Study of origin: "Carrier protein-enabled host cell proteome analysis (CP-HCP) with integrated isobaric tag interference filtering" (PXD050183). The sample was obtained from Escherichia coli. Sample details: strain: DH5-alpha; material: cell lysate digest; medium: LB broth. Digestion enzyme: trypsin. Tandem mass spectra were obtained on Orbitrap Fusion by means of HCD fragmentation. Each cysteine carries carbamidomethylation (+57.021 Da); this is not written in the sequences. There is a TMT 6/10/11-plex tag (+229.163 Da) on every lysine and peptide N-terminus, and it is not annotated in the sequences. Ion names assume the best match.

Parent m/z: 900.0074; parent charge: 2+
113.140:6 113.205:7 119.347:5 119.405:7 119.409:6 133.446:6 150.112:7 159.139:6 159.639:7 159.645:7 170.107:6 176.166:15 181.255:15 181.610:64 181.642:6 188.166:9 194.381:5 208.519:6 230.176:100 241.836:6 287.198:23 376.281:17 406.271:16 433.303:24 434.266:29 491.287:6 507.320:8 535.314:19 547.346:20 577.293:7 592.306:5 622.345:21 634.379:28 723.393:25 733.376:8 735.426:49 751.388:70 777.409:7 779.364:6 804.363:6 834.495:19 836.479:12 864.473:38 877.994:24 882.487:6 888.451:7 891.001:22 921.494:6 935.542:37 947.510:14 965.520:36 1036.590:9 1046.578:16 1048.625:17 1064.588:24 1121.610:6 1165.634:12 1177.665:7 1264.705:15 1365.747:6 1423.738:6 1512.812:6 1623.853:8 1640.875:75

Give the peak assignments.
mz,ion
376.28,y_1
433.30,y_2
547.35,y_3
634.38,y_4
735.43,y_5
834.50,y_6
935.54,y_7
1048.63,y_8
1177.67,y_9
1264.71,y_10
1365.75,y_11
1512.81,y_12
287.20,b_1
434.27,b_2
535.31,b_3
622.35,b_4
751.39,b_5
864.47,b_6
965.52,b_7
1064.59,b_8
1165.63,b_9
1423.74,b_12
733.38,b_5-H2O
947.51,b_7-H2O
1046.58,b_8-H2O
406.27,a_2
507.32,a_3
723.39,a_5
836.48,a_6
1036.59,a_8
891.00,precursor-H2O++

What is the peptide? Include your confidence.
GFTSEITVTSNGK
P(correct): 0.99

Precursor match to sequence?
The calculated m/z equals 900.0012; accordingly, the error equals +6.9 ppm.

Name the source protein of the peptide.
Phosphocarrier protein HPr (ptsH, P0AA06), residues 28 to 40.

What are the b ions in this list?
b1, b2, b3, b4, b5, b6, b7, b8, b9 and b12.